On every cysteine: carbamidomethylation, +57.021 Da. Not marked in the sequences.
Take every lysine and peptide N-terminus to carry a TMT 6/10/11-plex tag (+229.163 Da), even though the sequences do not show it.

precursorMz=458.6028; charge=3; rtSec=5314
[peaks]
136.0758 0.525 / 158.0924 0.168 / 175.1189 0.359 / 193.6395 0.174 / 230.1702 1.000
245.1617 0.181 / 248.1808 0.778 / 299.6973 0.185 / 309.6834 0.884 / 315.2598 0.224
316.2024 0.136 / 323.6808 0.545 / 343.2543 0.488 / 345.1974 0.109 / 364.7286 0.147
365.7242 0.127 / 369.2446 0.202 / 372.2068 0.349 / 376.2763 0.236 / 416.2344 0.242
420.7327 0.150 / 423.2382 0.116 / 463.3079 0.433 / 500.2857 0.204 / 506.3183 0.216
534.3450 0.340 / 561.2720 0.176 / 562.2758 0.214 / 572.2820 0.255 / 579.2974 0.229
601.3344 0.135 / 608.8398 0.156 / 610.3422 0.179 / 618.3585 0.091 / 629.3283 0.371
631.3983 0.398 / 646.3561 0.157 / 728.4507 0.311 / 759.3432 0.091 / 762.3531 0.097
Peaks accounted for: 376.2763 is y1 +K | 463.3079 is y2 +S | 534.3450 is y3 +A | 631.3983 is y4 +P | 316.2024 is y4^2+ | 728.4507 is y5 +P | 364.7286 is y5^2+ | 193.6395 is b1^2+ +R | 646.3561 is b3 +ME | 323.6808 is b3^2+ | 372.2068 is b4^2+ +P | 420.7327 is b5^2+ +P | 500.2857 is b2-NH3 | 629.3283 is b3-NH3 | 618.3585 is a3 | 230.1702 is whole tag
Peptide call: RMEPPASK 0.99
PTMs: only the fixed ones
Molecular formula: C54[13C]8H106N14[15N]2O16S
Theoretical neutral mass: 1372.7903 Da
Mass error: -2.7 ppm
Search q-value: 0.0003
From protein: Septin-9 (SEPTIN9, Q9UHD8)
Protein's organism: Homo sapiens
Measured neutral mass: 1372.787 Da
Residues the ladder does not order: M2-E3

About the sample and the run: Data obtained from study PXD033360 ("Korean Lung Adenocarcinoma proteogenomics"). The biological source of the sample is Homo sapiens. Conditions of this sample: material: lung tissue; clinical group: never-smoker lung adenocarcinoma without EGFR or ALK alteration; extract: tryptic peptides, high-pH reversed-phase fraction, global proteome; fraction: 22. Protease for the digest: trypsin. Acquired on Q Exactive with HCD.